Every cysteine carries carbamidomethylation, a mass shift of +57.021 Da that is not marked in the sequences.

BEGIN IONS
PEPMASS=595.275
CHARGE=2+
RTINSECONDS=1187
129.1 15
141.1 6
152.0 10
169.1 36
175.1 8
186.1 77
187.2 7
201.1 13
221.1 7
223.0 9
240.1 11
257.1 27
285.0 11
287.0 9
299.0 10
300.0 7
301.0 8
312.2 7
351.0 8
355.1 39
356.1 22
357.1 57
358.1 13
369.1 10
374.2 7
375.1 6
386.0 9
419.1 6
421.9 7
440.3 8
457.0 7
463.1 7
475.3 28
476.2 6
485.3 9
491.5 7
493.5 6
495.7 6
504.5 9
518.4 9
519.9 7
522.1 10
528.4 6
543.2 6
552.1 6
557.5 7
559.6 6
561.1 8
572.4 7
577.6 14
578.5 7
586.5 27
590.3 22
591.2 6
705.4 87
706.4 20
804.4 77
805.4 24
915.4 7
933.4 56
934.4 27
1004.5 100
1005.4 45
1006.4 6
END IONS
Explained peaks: {"y1": 175.1, "y3": 374.2, "y4": 475.3, "y5": 590.3, "y6": 705.4, "y7": 804.4, "y8": 933.4, "y9": 1004.5, "b2": 186.1, "b3": 257.1, "b4": 386.0, "b5": 485.3, "y8-H2O": 915.4, "b2-NH3": 169.1, "b3-NH3": 240.1, "b4-NH3": 369.1, "prec-H2O^2": 586.5, "y4 isotope": 476.2, "y5 isotope": 591.2, "y6 isotope": 706.4, "y7 isotope": 805.4, "y8 isotope": 934.4, "y9 isotope": 1005.4}
Best candidate: GQAEVDDTQAR - 0.99
Intensity explained: 63%
Bonds covered: 8 of 10
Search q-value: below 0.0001
Observed mass: 1188.535 Da
Residues whose order the peaks leave open: G1-Q2, Q9-A10

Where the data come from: The protease used was trypsin. The instrument was Orbitrap Fusion, and the fragmentation method was HCD. MS2 resolution: low (0.5 m/z tolerance).